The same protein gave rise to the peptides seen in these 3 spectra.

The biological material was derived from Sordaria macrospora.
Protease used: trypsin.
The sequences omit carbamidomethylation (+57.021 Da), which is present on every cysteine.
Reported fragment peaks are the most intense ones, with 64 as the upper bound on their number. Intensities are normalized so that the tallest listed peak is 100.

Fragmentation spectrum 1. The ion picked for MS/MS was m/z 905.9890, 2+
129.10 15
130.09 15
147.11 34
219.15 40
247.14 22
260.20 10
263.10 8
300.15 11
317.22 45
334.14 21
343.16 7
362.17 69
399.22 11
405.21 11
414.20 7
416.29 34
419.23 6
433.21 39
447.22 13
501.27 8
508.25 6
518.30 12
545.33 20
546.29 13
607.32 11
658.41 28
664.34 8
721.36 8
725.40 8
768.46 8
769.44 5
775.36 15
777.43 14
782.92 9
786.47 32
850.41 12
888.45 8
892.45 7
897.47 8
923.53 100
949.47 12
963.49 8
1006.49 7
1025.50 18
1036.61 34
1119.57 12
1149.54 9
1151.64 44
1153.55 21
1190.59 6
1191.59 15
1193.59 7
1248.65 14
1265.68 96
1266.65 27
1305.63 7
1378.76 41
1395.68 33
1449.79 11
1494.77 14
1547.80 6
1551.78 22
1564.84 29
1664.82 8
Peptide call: VFDALNDIHQLEVGIK 99%
Fragment ions:
mz,ion
129.10,y1-H2O
130.09,y1-NH3
147.11,y1
219.15,a2
247.14,b2
260.20,y2
263.10,FD internal
300.15,DAL internal
317.22,y3
334.14,FDA internal
343.16,LND internal
362.17,b3
399.22,LEVG internal
405.21,a4
414.20,DALN internal
416.29,y4
433.21,b4
447.22,FDAL internal
508.25,HQLE internal
545.33,y5
546.29,b5
658.41,y6
725.40,y13++
768.46,y7-H2O
769.44,y7-NH3
775.36,b7
782.92,y14++
786.47,y7
888.45,b8
897.47,precursor-NH3++
923.53,y8
1025.50,b9
1036.61,y9
1151.64,y10
1153.55,b10
1248.65,b11-H2O
1265.68,y11
1266.65,b11
1378.76,y12
1395.68,b12
1449.79,y13
1494.77,b13
1547.80,y14-NH3
1551.78,b14
1564.84,y14

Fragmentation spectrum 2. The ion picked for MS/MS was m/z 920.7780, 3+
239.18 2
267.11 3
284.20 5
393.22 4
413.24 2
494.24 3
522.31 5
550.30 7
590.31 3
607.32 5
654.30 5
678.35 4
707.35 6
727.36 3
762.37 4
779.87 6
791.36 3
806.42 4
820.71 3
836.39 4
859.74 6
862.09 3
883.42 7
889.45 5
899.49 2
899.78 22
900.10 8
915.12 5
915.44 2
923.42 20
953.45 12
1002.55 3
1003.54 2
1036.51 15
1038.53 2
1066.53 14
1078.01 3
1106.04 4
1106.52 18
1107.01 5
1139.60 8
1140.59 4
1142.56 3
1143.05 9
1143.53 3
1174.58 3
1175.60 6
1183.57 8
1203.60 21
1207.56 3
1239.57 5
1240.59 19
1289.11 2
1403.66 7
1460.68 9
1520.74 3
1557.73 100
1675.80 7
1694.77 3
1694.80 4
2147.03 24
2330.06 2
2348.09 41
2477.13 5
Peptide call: IAVEHGAQM(+15.99)IHPGYGFLSENAEFAR 99%
Fragment ions:
mz,ion
267.11,EH internal
284.20,b3
393.22,y3
413.24,b4
550.30,b5
607.32,b6
678.35,b7
707.35,y6
806.42,b8
836.39,y7
889.45,b9-CH4SO
923.42,y8
953.45,b9
1036.51,y9
1066.53,b10
1139.60,b11-CH4SO
1175.60,a11
1183.57,y10
1203.60,b11
1240.59,y11
1403.66,y12
1460.68,y13
1520.74,b14
1557.73,y14
1694.80,y15
2147.03,y20-CH4SO
2330.06,y21-H2O
2348.09,y21
2477.13,y22

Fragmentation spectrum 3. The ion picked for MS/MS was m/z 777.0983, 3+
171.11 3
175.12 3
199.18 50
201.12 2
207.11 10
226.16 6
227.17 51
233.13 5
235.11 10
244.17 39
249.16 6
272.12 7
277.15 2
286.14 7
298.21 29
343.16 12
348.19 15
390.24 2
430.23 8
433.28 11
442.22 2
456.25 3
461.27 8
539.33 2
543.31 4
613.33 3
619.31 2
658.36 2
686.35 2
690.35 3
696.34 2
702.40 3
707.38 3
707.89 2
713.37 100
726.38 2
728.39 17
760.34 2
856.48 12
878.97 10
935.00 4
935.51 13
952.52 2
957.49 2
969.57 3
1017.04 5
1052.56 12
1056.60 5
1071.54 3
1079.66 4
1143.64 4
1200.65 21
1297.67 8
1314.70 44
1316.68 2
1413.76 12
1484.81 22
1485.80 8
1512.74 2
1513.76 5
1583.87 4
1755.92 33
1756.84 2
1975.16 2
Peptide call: LLAYLGDVAVNGSSIKGQIGEPK 99%
Fragment ions:
mz,ion
171.11,LG internal
199.18,a2
201.12,SI internal
207.11,AY-CO internal
226.16,y2-H2O
227.17,b2
235.11,AY internal
244.17,y2
249.16,YL-CO internal
272.12,GDV internal
277.15,YL internal
286.14,LGD internal
298.21,b3
343.16,GDVA internal
348.19,LAY internal
430.23,y4
433.28,a4
461.27,b4
543.31,y5
707.38,y14++
728.39,y7
856.48,y8
935.00,y19++
969.57,y9
1056.60,y10
1143.64,y11
1200.65,y12
1297.67,y13-NH3
1314.70,y13
1413.76,y14
1484.81,y15
1583.87,y16
1755.92,y18

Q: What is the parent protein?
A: Pyruvate carboxylase (SMACR_05967, A0A8S8ZUM7).

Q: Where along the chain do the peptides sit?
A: IAVEHGAQMIHPGYGFLSENAEFAR (92-116), LLAYLGDVAVNGSSIKGQIGEPK (464-486), VFDALNDIHQLEVGIK (649-664).

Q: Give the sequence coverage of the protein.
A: Coverage: 64 of 1153 residues, 6%.